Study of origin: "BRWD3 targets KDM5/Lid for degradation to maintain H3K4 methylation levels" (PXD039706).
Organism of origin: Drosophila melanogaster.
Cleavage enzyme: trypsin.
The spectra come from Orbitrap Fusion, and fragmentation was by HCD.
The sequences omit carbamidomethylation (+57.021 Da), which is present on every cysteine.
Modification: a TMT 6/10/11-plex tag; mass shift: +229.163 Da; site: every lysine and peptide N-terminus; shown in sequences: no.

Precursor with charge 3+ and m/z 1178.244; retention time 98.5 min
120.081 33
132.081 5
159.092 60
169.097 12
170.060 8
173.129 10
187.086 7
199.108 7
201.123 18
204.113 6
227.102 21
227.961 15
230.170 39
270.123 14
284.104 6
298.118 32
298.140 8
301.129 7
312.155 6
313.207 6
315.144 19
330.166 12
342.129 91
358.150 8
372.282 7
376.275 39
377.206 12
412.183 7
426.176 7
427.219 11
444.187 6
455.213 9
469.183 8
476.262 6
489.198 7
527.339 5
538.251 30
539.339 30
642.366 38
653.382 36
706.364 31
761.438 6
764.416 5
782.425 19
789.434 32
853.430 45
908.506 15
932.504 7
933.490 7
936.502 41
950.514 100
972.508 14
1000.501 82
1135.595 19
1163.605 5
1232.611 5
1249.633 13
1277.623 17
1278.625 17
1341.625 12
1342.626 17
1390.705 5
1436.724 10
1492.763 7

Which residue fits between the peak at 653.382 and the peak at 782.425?
The gap comes to 129.043. The residue that fits is glutamate (E), residue mass 129.043.

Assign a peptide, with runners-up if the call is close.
{"M[+15.9949]ITDFFPEDITVEWQWNGQPAENYK": 0.99}

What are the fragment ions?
{"F immonium": 120.081, "W immonium": 159.092, "int(PA)": 169.097, "int(TV-CO)": 173.129, "int(PE-CO)": 199.108, "int(TV)": 201.123, "int(PE)": 227.102, "tag ion": 230.170, "int(PAE)": 298.140, "int(WN)": 301.129, "int(ITD-H2O)": 312.155, "int(WQ)": 315.144, "int(ITD)": 330.166, "int(PED)": 342.129, "int(WNG)": 358.150, "y1": 376.275, "b1": 377.206, "int(PAEN)": 412.183, "int(EWQ-H2O)": 426.176, "int(EWQ)": 444.187, "int(PEDI)": 455.213, "int(FPED)": 489.198, "b3-CH4SO": 527.339, "y2": 539.339, "b4-CH4SO": 642.366, "y3": 653.382, "b4": 706.364, "y4-H2O": 764.416, "y4": 782.425, "b5-CH4SO": 789.434, "b5": 853.430, "y6-H2O": 932.504, "y6-NH3": 933.490, "b6-CH4SO": 936.502, "y6": 950.514, "a6": 972.508, "b6": 1000.501, "y8": 1135.595, "y9-NH3": 1232.611, "y9": 1249.633, "b9-CH4SO": 1277.623, "b9-CH4SO isotope": 1278.625, "b9": 1341.625, "b9 isotope": 1342.626, "b10-CH4SO": 1390.705}

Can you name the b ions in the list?
b1, b4, b5, b6 and b9.

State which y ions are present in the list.
y1, y2, y3, y4, y6, y8 and y9.

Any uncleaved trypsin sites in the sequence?
No missed cleavages.

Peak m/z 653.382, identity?
The ion y3 accounts for m/z 653.382: the last 3 residues (NYK), charge 1+.